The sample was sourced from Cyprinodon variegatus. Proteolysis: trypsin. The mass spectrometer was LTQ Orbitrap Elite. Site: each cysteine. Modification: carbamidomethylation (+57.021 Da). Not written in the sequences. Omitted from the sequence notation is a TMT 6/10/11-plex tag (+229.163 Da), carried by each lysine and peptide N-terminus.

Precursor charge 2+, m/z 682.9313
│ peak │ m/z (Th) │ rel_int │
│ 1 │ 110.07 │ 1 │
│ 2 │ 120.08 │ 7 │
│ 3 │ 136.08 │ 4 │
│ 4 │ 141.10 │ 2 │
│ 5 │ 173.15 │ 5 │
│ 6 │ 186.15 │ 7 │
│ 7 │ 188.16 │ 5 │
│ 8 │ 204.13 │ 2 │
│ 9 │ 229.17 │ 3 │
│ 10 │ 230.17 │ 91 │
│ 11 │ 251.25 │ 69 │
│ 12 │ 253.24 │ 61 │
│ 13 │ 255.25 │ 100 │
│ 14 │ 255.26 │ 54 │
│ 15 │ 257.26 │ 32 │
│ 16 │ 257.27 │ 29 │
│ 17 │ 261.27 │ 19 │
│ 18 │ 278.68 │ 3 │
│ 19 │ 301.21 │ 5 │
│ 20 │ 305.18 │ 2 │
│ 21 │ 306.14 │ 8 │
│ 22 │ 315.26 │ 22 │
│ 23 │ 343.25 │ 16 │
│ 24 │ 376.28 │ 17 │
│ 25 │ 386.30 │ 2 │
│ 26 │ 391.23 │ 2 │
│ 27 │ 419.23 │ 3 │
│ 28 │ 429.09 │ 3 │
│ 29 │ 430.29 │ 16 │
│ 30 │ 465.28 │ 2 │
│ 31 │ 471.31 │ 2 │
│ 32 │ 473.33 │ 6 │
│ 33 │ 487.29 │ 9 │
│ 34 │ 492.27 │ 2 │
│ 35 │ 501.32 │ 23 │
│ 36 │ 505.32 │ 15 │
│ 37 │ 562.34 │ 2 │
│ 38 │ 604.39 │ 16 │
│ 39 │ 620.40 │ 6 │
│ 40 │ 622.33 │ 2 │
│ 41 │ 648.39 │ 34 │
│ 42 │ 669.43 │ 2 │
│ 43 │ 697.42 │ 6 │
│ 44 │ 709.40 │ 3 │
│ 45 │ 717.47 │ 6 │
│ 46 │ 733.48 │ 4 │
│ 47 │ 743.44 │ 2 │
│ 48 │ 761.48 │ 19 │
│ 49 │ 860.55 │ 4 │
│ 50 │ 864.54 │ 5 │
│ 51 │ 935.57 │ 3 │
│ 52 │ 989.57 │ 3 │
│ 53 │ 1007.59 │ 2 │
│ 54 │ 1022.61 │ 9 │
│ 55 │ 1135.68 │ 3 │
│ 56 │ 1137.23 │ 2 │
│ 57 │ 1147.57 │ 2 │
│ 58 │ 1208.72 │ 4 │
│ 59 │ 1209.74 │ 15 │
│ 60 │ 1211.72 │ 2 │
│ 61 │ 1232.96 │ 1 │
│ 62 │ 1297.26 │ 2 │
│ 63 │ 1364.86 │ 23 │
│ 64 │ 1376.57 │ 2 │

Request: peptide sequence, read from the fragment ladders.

Given a precursor m/z of 682.9313 and a charge of 2+, the neutral mass equals 1363.848 Da.

y series, C-terminal end first, starting from the mass of water plus a proton (19.018):
y1 376.28: +357.26 = K(+229.16)
y2 505.32: +129.04 = E
y3 604.39: +99.07 = V
y4 717.47: +113.08 = L/I
y5 864.54: +147.07 = F
y6 935.57: +71.03 = A
y7 1022.61: +87.04 = S
Gap from the last y ion to MH+: 342.25 = L/I with the terminal +229.16

b ions in order from the N-terminus, measured from a proton (1.007):
b1 343.25: +342.24 = L/I with the terminal +229.16
b2 430.29: +87.04 = S
b3 501.32: +71.03 = A
b4 648.39: +147.07 = F
b5 761.48: +113.09 = L/I
b6 860.55: +99.07 = V
From the final b ion to the whole peptide (MH+ minus water): 486.29 = a gap that may be E + K(+229.16) (this step gives no order)

The match is ISAFIVEK (calculated mass 1363.848 Da). The ladders do not distinguish L from I.

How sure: confident
Annotation: F immonium = 120.08; whole tag = 230.17; internal SAF = 306.14; a1 = 315.26; b1 = 343.25; y1 = 376.28; internal SAFI = 419.23; b2 = 430.29; a3 = 473.33; b3 = 501.32; y2 = 505.32; y3 = 604.39; a4 = 620.40; b4 = 648.39; y4 = 717.47; a5 = 733.48; b5 = 761.48; b6 = 860.55; y5 = 864.54; y6 = 935.57; y7 = 1022.61; parent = 1364.86